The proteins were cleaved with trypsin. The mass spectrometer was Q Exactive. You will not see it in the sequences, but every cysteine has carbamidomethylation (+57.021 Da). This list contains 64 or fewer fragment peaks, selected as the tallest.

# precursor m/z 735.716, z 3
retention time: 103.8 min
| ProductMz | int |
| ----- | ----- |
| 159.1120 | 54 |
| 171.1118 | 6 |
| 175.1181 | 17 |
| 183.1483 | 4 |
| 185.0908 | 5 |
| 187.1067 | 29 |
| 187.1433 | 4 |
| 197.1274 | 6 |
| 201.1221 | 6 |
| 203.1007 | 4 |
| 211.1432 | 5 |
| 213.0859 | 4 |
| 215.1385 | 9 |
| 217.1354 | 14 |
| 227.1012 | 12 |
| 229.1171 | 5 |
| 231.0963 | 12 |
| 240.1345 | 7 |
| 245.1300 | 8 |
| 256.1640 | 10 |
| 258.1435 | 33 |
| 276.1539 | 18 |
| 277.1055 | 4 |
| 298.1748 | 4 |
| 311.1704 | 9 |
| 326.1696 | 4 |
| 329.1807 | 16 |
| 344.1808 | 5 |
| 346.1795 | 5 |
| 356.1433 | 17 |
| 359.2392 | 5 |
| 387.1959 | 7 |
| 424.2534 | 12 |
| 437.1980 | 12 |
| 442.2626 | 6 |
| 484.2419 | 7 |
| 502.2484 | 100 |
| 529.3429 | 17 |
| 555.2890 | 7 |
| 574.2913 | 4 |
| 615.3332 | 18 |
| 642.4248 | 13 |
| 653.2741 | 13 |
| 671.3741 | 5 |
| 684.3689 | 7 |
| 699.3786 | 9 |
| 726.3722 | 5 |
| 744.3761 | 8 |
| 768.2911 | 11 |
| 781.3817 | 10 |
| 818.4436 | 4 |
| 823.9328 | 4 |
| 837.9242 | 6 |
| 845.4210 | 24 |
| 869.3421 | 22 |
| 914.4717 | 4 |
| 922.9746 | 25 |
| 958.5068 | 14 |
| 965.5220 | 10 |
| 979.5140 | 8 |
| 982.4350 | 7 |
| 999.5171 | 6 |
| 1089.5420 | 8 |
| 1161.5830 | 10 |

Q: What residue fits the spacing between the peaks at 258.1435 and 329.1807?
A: A residue mass of 71.0371, that of alanine (A), matches the observed gap of 71.0372.

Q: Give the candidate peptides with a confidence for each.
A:
1. SVAALMLTTEVMITEIPEEK - 0.99

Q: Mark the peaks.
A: 276.1539 -> y2, 203.1007 -> y3(2+), 502.2484 -> y4, 615.3332 -> y5, 744.3761 -> y6, 845.4210 -> y7, 958.5068 -> y8, 1089.5420 -> y9, 187.1067 -> b2, 258.1435 -> b3, 329.1807 -> b4, 442.2626 -> b5, 484.2419 -> y4-H2O, 240.1345 -> b3-H2O, 311.1704 -> b4-H2O, 424.2534 -> b5-H2O, 555.2890 -> b6-H2O, 999.5171 -> b10-H2O, 159.1120 -> a2, 171.1118 -> int. VA, 183.1483 -> int. IP-CO, 187.1433 -> int. LT-CO, 197.1274 -> int. LT-H2O, 201.1221 -> int. EV-CO, 211.1432 -> int. IP, 213.0859 -> int. TE-H2O, 215.1385 -> int. LT, 217.1354 -> int. LM-CO, 227.1012 -> int. PE, 229.1171 -> int. EV, 231.0963 -> int. TE, 245.1300 -> int. LM, 256.1640 -> int. AAL, 326.1696 -> int. ITE-H2O, 344.1808 -> int. ITE, 346.1795 -> int. MLT, 356.1433 -> int. PEE

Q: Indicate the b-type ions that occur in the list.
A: b2, b3, b4 and b5.

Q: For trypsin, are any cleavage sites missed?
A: Zero.